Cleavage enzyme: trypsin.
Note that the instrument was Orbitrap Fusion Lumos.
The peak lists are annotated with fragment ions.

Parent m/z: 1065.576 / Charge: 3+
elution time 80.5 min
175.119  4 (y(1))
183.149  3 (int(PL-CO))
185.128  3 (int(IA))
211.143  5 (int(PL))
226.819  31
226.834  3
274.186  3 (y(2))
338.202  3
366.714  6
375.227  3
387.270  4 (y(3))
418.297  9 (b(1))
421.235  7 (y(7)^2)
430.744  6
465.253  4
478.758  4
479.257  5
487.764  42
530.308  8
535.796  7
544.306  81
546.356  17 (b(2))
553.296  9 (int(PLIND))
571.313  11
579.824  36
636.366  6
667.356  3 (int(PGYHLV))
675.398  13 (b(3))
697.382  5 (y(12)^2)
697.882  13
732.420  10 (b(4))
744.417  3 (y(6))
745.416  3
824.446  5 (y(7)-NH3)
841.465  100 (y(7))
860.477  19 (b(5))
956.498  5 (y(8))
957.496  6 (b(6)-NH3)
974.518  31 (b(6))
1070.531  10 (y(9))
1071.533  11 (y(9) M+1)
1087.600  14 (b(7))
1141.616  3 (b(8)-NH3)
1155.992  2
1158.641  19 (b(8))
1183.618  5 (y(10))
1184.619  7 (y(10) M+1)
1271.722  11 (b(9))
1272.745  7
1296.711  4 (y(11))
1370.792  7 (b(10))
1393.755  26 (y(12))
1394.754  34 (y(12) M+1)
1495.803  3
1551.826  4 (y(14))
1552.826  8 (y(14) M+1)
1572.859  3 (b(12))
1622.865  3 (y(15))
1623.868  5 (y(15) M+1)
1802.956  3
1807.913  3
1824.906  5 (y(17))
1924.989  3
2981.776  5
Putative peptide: [TMTpro]-LQEGQNIALVSDAGTPLINDPGYHLVR
Match confidence: 99%
Chemical formula: C135[13C]7H229N37[15N]2O44 | Theoretical neutral mass: 3193.7056 Da | Backbone bonds with an ion: 22 of 26 | Observed mass: 3193.706 Da | Residues whose order the peaks leave open: S11-D12, G14-T15, G22-H24